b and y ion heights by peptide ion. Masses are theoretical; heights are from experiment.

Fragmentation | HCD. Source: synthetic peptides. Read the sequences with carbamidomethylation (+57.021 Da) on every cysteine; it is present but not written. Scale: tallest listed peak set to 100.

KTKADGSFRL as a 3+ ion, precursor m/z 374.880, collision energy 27
765.389   59% = y7;
694.352   27% = y6;
579.325   66% = y5;
544.309   1% = b5;
522.303   27% = y4;
497.769   100% = y9(2+);
447.246   26% = y8(2+);
435.271   45% = y3;
429.282   3% = b4;
358.245   2% = b3;
290.166   2% = y5(2+);
288.203   10% = y2;
272.658   8% = b5(2+);
261.655   8% = y4(2+);
230.150   27% = b2;
218.139   2% = y3(2+);
132.102   4% = y1

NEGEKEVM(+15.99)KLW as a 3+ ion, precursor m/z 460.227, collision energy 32
949.518   7% = y7;
821.423   16% = y6;
692.380   19% = y5;
687.294   7% = b6;
632.816   9% = y10(2+);
593.312   66% = y4;
568.294   70% = y9(2+);
539.784   17% = y8(2+);
475.262   48% = y7(2+);
446.276   41% = y3;
346.694   12% = y5(2+);
318.181   39% = y2;
297.159   6% = y4(2+);
244.093   27% = b2;
205.097   100% = y1

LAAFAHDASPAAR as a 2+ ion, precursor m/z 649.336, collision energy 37
1184.581   4% = y12;
1113.544   15% = y11;
1052.516   1% = b11;
1042.506   21% = y10;
895.438   60% = y9;
884.426   3% = b9;
824.401   74% = y8;
797.394   2% = b8;
726.357   4% = b7;
687.342   100% = y7;
611.330   3% = b6;
592.794   10% = y12(2+);
572.315   89% = y6;
557.275   15% = y11(2+);
521.757   13% = y10(2+);
501.278   18% = y5;
448.223   19% = y9(2+);
414.246   21% = y4;
412.704   66% = y8(2+);
403.234   5% = b4;
317.193   1% = y3;
256.166   49% = b3;
246.156   2% = y2;
185.128   59% = b2;
175.119   19% = y1

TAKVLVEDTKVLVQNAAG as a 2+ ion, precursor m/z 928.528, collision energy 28
1456.801   17% = y14;
1396.841   23% = b13;
1343.717   20% = y13;
1297.773   20% = b12;
1244.648   20% = y12;
1184.688   17% = b11;
1115.605   20% = y11;
891.012   17% = b17(2+);
856.477   29% = b8;
855.493   23% = b16(2+);
741.451   23% = b7;
672.367   14% = y7;
612.408   49% = b6;
513.340   60% = b5;
460.215   20% = y5;
400.255   100% = b4;
301.187   46% = b3;
173.092   17% = b2

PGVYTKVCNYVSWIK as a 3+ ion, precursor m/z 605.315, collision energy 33
1397.725   5% = y11;
1296.677   9% = y10;
1168.582   34% = y9;
1069.514   36% = y8;
1019.498   5% = b9;
909.483   17% = y7;
858.943   41% = y14(2+);
830.432   9% = y13(2+);
795.440   18% = y6;
780.898   32% = y12(2+);
745.424   7% = b7;
699.366   25% = y11(2+);
684.834   7% = b12(2+);
648.842   23% = y10(2+);
646.356   9% = b6;
641.318   6% = b11(2+);
632.377   24% = y5;
591.784   6% = b10(2+);
533.308   42% = y4;
518.261   11% = b5;
453.231   5% = b8(2+);
446.276   14% = y3;
417.213   14% = b4;
373.216   2% = b7(2+);
260.197   31% = y2;
254.150   39% = b3;
155.081   100% = b2;
147.113   65% = y1

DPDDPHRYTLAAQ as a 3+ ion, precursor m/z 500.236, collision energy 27
1097.465   2% = b9;
833.354   1% = b7;
692.336   1% = y12(2+);
676.815   37% = b12(2+);
643.810   6% = y11(2+);
641.297   100% = b11(2+);
605.778   39% = b10(2+);
549.236   35% = b9(2+);
528.783   26% = y9(2+);
498.712   3% = b8(2+);
480.257   1% = y8(2+);
443.141   29% = b4;
417.180   1% = b7(2+);
328.114   11% = b3;
289.151   2% = y3;
218.114   22% = y2;
213.087   5% = b2;
147.076   62% = y1

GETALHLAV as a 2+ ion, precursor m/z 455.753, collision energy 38
724.435   5% = y7;
722.383   5% = b7;
623.388   8% = y6;
609.299   11% = b6;
552.350   11% = y5;
439.266   35% = y4;
288.119   15% = b3;
189.123   29% = y2;
187.071   100% = b2;
118.086   55% = y1

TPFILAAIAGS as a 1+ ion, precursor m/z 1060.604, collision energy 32
827.503   25% = b8;
714.419   100% = b7;
643.381   73% = b6;
572.344   46% = b5;
459.260   90% = b4;
346.176   83% = b3;
199.108   8% = b2

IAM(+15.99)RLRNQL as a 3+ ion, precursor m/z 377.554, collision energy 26
509.285   100% = y8(2+);
500.279   11% = b8(2+);
473.766   16% = y7(2+);
436.250   2% = b7(2+);
185.128   2% = b2;
132.102   2% = y1

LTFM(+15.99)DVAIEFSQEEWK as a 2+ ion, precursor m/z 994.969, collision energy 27
1627.731   8% = y13;
1480.695   26% = y12;
1365.668   20% = y11;
1266.600   100% = y10;
1195.563   57% = y9;
1082.479   77% = y8;
1036.502   7% = b9;
953.436   30% = y7;
907.459   8% = b8;
887.903   10% = y14(2+);
814.369   3% = y13(2+);
806.368   25% = y6;
794.375   17% = b7;
723.338   14% = b6;
719.336   7% = y5;
624.270   12% = b5;
591.277   10% = y4;
509.243   12% = b4;
462.235   6% = y3;
362.207   4% = b3;
333.192   13% = y2;
215.139   3% = b2;
147.113   4% = y1

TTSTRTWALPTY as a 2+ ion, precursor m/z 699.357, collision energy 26
1216.632   3% = b11;
1195.611   4% = y10;
1018.532   100% = b9;
905.448   15% = b8;
834.410   3% = b7;
608.820   2% = b11(2+);
558.296   2% = b10(2+);
547.283   1% = b5;
509.769   2% = b9(2+);
493.266   6% = y4;
453.227   1% = b8(2+);
380.182   62% = y3;
283.129   8% = y2;
203.103   2% = b2;
182.081   6% = y1

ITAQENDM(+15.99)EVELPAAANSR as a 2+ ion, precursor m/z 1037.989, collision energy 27
1661.744   4% = y15;
1532.701   6% = y14;
1418.658   4% = y13;
1389.620   7% = b12;
1303.631   4% = y12;
1276.536   8% = b11;
1156.596   7% = y11;
1147.494   5% = b10;
1048.425   4% = b9;
1027.553   11% = y10;
930.923   2% = y17(2+);
928.485   26% = y9;
919.383   2% = b8;
895.405   2% = y16(2+);
799.442   22% = y8;
772.347   4% = b7;
686.358   100% = y7;
657.320   3% = b6;
589.305   4% = y6;
543.277   4% = b5;
518.268   9% = y5;
447.231   13% = y4;
414.235   3% = b4;
376.194   9% = y3;
262.151   3% = y2;
215.139   4% = b2;
175.119   2% = y1

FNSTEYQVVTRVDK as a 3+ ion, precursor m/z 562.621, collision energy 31
1236.658   9% = y10;
1107.616   24% = y9;
944.552   38% = y8;
816.494   69% = y7;
769.894   50% = y13(2+);
742.304   2% = b6;
717.425   87% = y6;
712.873   100% = y12(2+);
669.357   28% = y11(2+);
618.833   37% = y10(2+);
618.357   48% = y5;
579.241   6% = b5;
554.311   42% = y9(2+);
472.780   6% = y8(2+);
408.751   6% = y7(2+);
361.208   6% = y3;
359.216   6% = y6(2+);
349.151   7% = b3;
309.682   1% = y5(2+);
262.140   7% = y2;
262.119   46% = b2;
147.113   17% = y1